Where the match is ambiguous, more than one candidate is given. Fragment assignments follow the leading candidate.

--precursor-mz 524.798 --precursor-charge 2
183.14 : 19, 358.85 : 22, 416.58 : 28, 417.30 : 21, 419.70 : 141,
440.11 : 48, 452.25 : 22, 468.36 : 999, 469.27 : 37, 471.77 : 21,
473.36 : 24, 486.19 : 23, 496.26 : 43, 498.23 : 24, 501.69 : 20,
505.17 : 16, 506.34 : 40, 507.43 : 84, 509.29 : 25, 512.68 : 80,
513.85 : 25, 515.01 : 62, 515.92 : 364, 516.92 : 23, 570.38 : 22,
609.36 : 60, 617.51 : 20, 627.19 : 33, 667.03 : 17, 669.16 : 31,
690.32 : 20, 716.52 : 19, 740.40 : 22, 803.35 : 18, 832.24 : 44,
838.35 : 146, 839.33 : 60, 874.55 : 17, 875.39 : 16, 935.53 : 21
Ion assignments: y(4) 496.26, y(5) +L 609.36, y(8) +GGD 838.35, y(8)^2 419.70, y(9) +P 935.53, y(9)^2 468.36, b(5) 440.11, b(7) +LH 690.32, b(8) +L 803.35, a(2) 183.14, precursor-H2O^2 515.92, y(8) iso1 839.33
Possible sequences: {"LPGGDLHLAR": "99%"}
Molecular formula: C46H77N15O13
Calculated monoisotopic mass: 1047.5825 Da
Intensity explained: 70%
Backbone bonds with an ion: 6 of 9
Protein: Chalcone synthase (KP509_37G035600, A0A8T2Q6T4)
Order taken from the database: G3-D5, A9-R10

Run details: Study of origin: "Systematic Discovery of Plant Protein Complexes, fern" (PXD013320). The material is from Ceratopteris richardii. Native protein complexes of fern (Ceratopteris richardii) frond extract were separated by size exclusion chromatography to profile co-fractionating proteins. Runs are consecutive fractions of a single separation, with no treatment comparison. Cleaved with trypsin. Instrument for these spectra: Orbitrap Fusion. MS2 resolution: low (0.5 m/z tolerance).